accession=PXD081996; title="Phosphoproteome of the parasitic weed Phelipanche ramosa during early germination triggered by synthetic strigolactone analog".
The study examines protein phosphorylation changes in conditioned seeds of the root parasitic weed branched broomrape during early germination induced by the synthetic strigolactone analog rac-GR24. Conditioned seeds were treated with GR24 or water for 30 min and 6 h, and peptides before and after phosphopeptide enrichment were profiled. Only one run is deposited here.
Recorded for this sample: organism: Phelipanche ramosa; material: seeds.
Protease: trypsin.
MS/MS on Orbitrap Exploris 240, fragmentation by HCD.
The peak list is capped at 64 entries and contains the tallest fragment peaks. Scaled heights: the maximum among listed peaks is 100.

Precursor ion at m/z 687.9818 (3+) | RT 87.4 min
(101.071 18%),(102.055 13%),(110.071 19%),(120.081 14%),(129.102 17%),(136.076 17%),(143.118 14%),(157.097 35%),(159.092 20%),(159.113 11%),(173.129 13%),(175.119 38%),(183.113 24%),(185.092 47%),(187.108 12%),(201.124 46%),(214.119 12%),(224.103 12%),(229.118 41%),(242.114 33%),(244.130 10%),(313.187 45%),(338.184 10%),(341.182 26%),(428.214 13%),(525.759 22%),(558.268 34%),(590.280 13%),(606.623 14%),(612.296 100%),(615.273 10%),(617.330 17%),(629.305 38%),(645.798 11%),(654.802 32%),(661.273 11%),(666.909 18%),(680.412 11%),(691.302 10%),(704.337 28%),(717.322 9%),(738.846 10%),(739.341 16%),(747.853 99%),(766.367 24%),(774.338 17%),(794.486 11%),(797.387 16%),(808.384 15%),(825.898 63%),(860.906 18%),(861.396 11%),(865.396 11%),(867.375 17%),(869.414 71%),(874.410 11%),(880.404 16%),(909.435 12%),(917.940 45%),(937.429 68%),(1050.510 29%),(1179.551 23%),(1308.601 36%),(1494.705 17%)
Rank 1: VTQWNLDFTEHSEQGDR (strong)
PTMs: none | Elemental formula: C88H128N26O32 | Theoretical neutral mass: 2060.9188 Da | Mass error: +2.3 ppm | Matched intensity: 18%
Fragment annotation:
(101.071 18%) imm Q,(102.055 13%) imm E,(110.071 19%) imm H,(120.081 14%) imm F,(129.102 17%) unassigned,(136.076 17%) unassigned,(143.118 14%) unassigned,(157.097 35%) unassigned,(159.092 20%) imm W,(159.113 11%) unassigned,(173.129 13%) a2,(175.119 38%) y1,(183.113 24%) b2-H2O,(185.092 47%) unassigned,(187.108 12%) unassigned,(201.124 46%) b2,(214.119 12%) unassigned,(224.103 12%) unassigned,(229.118 41%) unassigned,(242.114 33%) unassigned,(244.130 10%) unassigned,(313.187 45%) unassigned,(338.184 10%) unassigned,(341.182 26%) unassigned,(428.214 13%) unassigned,(525.759 22%) unassigned,(558.268 34%) unassigned,(590.280 13%) unassigned,(606.623 14%) unassigned,(612.296 100%) unassigned,(615.273 10%) unassigned,(617.330 17%) unassigned,(629.305 38%) b5,(645.798 11%) unassigned,(654.802 32%) unassigned,(661.273 11%) unassigned,(666.909 18%) unassigned,(680.412 11%) unassigned,(691.302 10%) y6,(704.337 28%) unassigned,(717.322 9%) y12++,(738.846 10%) unassigned,(739.341 16%) unassigned,(747.853 99%) unassigned,(766.367 24%) unassigned,(774.338 17%) y13++,(794.486 11%) unassigned,(797.387 16%) unassigned,(808.384 15%) unassigned,(825.898 63%) unassigned,(860.906 18%) unassigned,(861.396 11%) unassigned,(865.396 11%) unassigned,(867.375 17%) y14++,(869.414 71%) unassigned,(874.410 11%) unassigned,(880.404 16%) unassigned,(909.435 12%) unassigned,(917.940 45%) unassigned,(937.429 68%) unassigned,(1050.510 29%) unassigned,(1179.551 23%) unassigned,(1308.601 36%) unassigned,(1494.705 17%) unassigned